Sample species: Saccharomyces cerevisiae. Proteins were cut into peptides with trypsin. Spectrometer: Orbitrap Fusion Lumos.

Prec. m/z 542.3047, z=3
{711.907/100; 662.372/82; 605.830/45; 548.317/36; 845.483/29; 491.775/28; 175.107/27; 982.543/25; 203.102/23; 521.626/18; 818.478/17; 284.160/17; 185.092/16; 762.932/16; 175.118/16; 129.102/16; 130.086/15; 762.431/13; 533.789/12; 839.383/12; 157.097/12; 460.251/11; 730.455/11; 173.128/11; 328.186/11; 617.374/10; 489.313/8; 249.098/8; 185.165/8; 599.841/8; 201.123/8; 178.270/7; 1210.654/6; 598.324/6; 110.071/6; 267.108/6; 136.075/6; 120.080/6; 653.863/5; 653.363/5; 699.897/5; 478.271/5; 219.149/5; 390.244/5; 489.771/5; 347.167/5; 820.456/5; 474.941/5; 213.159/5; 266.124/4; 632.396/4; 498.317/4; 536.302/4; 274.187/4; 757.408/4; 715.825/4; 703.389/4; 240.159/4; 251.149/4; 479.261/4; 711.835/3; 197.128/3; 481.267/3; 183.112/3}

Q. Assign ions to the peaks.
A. 175.118 y1 +R; 390.244 y3 +SK; 489.313 y4 +V; 617.374 y5 +Q; 730.455 y6 +L; 845.483 y7 +D; 982.543 y8 +H; 491.775 y8 2+; 548.317 y9 2+ +I; 1210.654 y10 +D; 605.830 y10 2+; 662.372 y11 2+ +I; 711.907 y12 2+ +V; 474.941 y12 3+; 762.431 y13 2+ +T; 203.102 b2 +TT; 653.363 y11-H2O 2+; 653.863 y11-NH3 2+; 703.389 y12-NH3 2+; 185.092 b2-H2O; 284.160 b3-H2O; 175.107 a2; 536.302 p-H2O 3+; 173.128 internal TV-CO; 183.112 internal TV-H2O; 185.165 internal VI-CO; 201.123 internal TV; 213.159 internal VI; 251.149 internal IH; 328.186 internal VID; 479.261 internal IDIH; 110.071 imm H; 762.932 y13 2+ iso1

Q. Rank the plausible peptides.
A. TTVIDIHDLQVSKR, almost certain